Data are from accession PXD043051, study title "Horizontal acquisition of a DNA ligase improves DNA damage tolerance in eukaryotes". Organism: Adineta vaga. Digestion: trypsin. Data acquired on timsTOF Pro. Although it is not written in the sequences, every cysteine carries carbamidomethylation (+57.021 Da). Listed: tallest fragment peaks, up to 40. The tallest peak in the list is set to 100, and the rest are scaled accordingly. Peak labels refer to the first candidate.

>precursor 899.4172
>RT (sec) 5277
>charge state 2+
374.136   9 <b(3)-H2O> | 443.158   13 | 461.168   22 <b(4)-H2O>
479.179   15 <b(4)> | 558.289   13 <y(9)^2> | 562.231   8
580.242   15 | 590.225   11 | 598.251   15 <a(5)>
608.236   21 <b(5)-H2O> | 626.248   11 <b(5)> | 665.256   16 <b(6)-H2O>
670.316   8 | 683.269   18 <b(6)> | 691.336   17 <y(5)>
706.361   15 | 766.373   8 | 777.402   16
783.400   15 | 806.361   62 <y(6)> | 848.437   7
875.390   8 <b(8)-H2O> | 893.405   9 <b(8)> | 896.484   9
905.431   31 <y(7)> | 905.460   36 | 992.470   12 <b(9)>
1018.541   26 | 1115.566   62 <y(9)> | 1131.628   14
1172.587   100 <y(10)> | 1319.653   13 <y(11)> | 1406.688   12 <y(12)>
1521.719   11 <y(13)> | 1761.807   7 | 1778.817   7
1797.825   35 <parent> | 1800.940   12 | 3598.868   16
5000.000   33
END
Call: EFDSFGPLVDCWVAR
Match probability: 99%
Monoisotopic mass: 1796.8192 Da | Share of listed intensity explained: 65% | Backbone bonds with an ion: 8 of 14 | Stretches of unproven order: E1-F2, P7-L8, C11-R15